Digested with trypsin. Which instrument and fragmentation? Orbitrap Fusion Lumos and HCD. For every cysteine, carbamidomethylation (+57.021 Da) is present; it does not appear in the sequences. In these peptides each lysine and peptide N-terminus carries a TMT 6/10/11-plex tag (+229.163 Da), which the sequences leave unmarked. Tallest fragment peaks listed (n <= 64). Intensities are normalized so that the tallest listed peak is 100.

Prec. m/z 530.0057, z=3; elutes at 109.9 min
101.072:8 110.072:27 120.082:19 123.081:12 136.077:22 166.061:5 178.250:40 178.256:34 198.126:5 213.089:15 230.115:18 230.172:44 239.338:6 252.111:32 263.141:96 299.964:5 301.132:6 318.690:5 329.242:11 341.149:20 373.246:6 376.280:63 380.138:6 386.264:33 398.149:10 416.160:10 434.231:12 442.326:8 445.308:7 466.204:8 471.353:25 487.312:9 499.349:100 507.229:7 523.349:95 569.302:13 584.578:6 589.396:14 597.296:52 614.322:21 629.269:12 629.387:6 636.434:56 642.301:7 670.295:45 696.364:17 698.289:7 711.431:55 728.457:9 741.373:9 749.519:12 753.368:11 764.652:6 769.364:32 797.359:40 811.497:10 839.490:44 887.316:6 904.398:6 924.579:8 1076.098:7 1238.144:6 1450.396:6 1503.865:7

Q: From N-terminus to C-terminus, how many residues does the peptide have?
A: 10 residues.

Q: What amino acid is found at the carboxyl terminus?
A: It is lysine (K).

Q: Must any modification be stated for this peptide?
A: No, nothing to report.

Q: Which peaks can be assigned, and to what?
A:
y1 +K 376.280
y2 +F 523.349
y3 +L 636.434
y4 +I 749.519
b1 +V 329.242
b2 +G 386.264
b3 +I 499.349
b5 +PD 711.431
b6 +Q 839.490
a3 471.353
a6 811.497
internal-PDQ 341.149
immonium Q 101.072
immonium F 120.082
cleaved tag 230.172

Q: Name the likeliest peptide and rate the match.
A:
1. VGIPDQILFK (0.99)